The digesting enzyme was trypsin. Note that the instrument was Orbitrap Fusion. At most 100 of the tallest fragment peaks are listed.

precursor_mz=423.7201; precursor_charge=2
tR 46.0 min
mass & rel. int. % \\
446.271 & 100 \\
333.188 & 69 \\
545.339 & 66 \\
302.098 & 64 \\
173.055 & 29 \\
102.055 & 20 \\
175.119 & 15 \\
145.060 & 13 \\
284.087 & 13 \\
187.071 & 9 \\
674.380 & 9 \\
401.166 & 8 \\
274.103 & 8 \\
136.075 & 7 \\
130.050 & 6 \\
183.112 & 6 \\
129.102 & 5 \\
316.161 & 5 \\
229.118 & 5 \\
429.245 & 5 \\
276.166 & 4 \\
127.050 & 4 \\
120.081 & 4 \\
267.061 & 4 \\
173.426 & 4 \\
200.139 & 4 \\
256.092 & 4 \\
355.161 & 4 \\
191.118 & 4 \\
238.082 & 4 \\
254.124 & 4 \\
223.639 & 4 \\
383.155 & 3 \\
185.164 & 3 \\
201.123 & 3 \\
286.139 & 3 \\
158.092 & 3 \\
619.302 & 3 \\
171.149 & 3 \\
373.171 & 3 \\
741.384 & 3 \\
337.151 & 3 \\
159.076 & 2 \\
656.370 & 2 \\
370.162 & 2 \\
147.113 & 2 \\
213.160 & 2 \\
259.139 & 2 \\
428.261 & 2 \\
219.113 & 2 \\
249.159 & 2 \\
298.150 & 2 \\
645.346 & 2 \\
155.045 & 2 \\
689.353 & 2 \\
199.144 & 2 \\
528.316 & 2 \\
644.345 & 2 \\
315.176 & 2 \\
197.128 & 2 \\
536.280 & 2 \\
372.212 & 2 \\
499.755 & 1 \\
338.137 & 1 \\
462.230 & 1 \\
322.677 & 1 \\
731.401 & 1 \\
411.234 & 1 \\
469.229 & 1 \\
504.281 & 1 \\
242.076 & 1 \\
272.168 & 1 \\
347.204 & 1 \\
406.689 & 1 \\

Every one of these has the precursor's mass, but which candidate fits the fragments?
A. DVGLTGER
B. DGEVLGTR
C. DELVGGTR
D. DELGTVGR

B.

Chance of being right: 99%
Identified fragments: 175.12 y1+; 276.17 y2+; 333.19 y3+; 446.27 y4+; 223.64 y4++; 545.34 y5+; 674.38 y6+; 731.40 y7+; 173.06 b2+; 302.10 b3+; 401.17 b4+; 158.09 y1-NH3+; 259.14 y2-NH3+; 315.18 y3-H2O+; 316.16 y3-NH3+; 428.26 y4-H2O+; 429.25 y4-NH3+; 528.32 y5-NH3+; 656.37 y6-H2O+; 155.05 b2-H2O+; 284.09 b3-H2O+; 383.16 b4-H2O+; 145.06 a2+; 274.10 a3+; 373.17 a4+; 159.08 internal GT; 185.16 internal VL-CO; 187.07 internal GE; 201.12 internal EV-CO; 213.16 internal VL; 229.12 internal EV; 286.14 internal GEV; 102.06 imm. E